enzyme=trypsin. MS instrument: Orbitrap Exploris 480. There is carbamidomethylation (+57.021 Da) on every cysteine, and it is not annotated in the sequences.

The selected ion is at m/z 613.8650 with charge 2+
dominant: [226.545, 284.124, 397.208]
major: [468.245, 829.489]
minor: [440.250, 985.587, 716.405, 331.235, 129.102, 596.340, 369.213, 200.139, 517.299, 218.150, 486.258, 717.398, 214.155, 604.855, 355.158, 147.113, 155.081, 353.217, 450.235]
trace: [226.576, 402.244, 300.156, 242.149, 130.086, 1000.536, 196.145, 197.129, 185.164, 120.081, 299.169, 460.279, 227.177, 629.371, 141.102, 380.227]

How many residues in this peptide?
Its length is 12 residues.

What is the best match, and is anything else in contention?
QLGVLSQVAVGR [high]

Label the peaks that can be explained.
y8 = 829.489, y10 = 985.587, y7 = 716.405, a2 = 214.155, prec-H2O(2+) = 604.855, y4 = 402.244, b2 = 242.149, b3 = 299.169, y6 = 629.371, b4-H2O = 380.227